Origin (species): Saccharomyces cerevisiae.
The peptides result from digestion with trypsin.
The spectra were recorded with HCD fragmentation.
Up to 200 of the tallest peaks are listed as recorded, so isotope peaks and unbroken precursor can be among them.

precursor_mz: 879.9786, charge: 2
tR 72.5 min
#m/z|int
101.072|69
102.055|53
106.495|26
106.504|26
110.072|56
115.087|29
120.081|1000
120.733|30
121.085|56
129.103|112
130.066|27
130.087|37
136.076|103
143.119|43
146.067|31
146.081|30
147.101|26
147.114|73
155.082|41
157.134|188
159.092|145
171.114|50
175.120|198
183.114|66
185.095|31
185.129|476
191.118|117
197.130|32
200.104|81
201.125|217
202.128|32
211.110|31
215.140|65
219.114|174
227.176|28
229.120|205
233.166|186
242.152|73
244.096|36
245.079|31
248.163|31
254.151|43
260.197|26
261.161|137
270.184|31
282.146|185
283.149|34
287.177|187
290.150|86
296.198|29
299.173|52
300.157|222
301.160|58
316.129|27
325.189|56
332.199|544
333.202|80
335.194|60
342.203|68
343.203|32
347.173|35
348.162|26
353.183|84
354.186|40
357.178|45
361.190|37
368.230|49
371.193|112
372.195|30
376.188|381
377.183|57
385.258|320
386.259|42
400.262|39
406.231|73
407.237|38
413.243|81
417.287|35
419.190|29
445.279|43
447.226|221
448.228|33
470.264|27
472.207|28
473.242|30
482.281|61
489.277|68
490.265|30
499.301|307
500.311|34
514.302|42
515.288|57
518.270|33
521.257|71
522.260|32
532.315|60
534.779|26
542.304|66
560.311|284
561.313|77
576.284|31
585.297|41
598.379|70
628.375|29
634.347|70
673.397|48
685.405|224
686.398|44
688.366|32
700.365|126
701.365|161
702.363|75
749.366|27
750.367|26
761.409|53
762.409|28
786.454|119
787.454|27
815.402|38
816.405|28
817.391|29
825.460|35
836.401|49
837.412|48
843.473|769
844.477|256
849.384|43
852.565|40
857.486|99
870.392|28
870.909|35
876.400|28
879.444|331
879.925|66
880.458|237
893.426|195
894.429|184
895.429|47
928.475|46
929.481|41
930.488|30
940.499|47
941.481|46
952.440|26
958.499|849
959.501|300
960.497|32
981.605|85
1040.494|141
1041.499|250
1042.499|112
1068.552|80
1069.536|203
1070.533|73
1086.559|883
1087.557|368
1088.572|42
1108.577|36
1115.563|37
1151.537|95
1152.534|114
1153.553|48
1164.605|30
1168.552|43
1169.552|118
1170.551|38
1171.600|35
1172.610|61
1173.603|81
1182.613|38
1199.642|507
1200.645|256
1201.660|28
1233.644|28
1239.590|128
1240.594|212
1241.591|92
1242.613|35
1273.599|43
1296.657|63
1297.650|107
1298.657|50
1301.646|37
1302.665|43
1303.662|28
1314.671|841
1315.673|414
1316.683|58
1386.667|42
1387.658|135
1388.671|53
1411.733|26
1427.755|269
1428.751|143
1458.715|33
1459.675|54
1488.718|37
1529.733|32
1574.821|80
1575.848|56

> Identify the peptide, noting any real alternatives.
IAFLDLQDGTSVNPLR
Probability: 0.99

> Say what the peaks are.
101.072 [immonium Q] | 120.081 [immonium F] | 121.085 [immonium F M+1] | 157.134 [a2] | 175.120 [y1] | 185.129 [b2] | 191.118 [int. AF-CO] | 201.125 [int. LD-CO] | 202.128 [int. LD-CO M+1] | 219.114 [int. AF] | 229.120 [int. LD] | 233.166 [int. FL-CO] | 242.152 [int. LQ] | 244.096 [int. QD] | 261.161 [int. FL] | 325.189 [int. NPL] | 332.199 [b3] | 333.202 [b3 M+1] | 342.203 [int. LDL] | 343.203 [int. LDL M+1] | 357.178 [int. DLQ] | 368.230 [y3-NH3] | 376.188 [int. FLD] | 385.258 [y3] | 386.259 [y3 M+1] | 417.287 [a4] | 445.279 [b4] | 447.226 [int. AFLD] | 448.228 [int. AFLD M+1] | 470.264 [int. LDLQ] | 472.207 [int. DLQD] | 489.277 [int. FLDL] | 499.301 [y4] | 532.315 [a5] | 534.779 [y10-H2O^2+] | 542.304 [b5-H2O] | 560.311 [b5] | 561.313 [b5 M+1] | 673.397 [b6] | 685.405 [y6] | 786.454 [y7] | 787.454 [y7 M+1] | 825.460 [y8-H2O] | 843.473 [y8] | 844.477 [y8 M+1] | 941.481 [y9-NH3] | 958.499 [y9] | 959.501 [y9 M+1] | 960.497 [y9 M+2] | 1068.552 [y10-H2O] | 1069.536 [y10-NH3] | 1070.533 [y10-NH3 M+1] | 1086.559 [y10] | 1087.557 [y10 M+1] | 1182.613 [y11-NH3] | 1199.642 [y11] | 1200.645 [y11 M+1] | 1296.657 [y12-H2O] | 1297.650 [y12-NH3] | 1298.657 [y12-NH3 M+1] | 1314.671 [y12] | 1315.673 [y12 M+1] | 1316.683 [y12 M+2] | 1427.755 [y13] | 1428.751 [y13 M+1] | 1574.821 [y14]

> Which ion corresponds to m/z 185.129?
m/z 185.129, ion b2, the first 2 residues (IA), charge 1+.